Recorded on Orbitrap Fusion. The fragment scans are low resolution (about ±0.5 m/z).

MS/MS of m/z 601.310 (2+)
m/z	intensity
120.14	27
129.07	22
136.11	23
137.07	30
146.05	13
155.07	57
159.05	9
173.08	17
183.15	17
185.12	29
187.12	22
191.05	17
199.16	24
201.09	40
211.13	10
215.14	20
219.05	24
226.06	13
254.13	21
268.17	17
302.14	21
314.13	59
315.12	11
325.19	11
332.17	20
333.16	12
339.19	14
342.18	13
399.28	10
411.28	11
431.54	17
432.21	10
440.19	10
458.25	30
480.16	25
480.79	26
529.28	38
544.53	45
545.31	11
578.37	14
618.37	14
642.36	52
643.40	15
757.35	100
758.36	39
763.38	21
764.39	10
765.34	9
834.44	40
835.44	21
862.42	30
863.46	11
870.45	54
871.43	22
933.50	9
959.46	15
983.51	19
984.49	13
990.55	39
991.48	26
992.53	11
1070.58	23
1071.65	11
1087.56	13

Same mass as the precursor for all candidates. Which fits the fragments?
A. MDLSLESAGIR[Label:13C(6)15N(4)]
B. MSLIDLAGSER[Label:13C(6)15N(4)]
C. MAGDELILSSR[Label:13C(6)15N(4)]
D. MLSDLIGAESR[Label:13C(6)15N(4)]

B; MSLIDLAGSER[Label:13C(6)15N(4)]. Matched b and y ion counts: 3 for A, 11 for B, 2 for C and 6 for D.

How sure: secure, 99%
Fragment matches:
185.12  y(1) +R[Label:13C(6)15N(4)]
314.13  y(2) +E
458.25  y(4) +GS
529.28  y(5) +A
642.36  y(6) +L
757.35  y(7) +D
870.45  y(8) +I
983.51  y(9) +L
1070.58  y(10) +S
219.05  b(2) +MS
332.17  b(3) +L
440.19  y(4)-H2O
201.09  b(2)-H2O
191.05  a(2)
643.40  y(6) isotope
758.36  y(7) isotope
871.43  y(8) isotope
984.49  y(9) isotope
1071.65  y(10) isotope